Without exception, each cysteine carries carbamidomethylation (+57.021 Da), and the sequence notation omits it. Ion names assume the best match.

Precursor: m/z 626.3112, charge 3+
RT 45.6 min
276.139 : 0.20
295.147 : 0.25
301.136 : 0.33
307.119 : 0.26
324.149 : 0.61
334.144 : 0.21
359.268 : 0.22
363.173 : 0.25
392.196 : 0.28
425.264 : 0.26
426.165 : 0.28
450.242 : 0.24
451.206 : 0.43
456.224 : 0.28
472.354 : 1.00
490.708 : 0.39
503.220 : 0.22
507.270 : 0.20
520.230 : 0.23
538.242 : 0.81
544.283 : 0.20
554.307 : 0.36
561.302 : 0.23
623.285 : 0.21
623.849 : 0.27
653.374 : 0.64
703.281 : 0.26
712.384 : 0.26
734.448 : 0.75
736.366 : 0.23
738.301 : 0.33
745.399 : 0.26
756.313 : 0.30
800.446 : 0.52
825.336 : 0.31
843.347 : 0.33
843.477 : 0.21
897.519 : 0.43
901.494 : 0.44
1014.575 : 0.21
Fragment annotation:
ion	m/z
y3	359.268
y4	472.354
y6	734.448
y7	897.519
y9++	561.302
b6	451.206
b7	538.242
b9	756.313
b10	843.347
b11++	490.708
b14++	703.281
b7-H2O	520.230
b9-H2O	738.301
b10-H2O	825.336
YFD internal	426.165
Suggested sequence: HGAGGASMSSHYFDLLVK
Confidence: 0.90
Other contenders: none
PTMs: none
Elemental formula: C83H125N23O25S
Monoisotopic mass: 1875.8938 Da
Mass error: +9.6 ppm
Intensity explained: 46%
Bond coverage: 8 of 17
Neutral mass: 1875.912 Da

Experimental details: Sample from Hordeum vulgare. The proteins underwent trypsin digestion. MS used: maXis.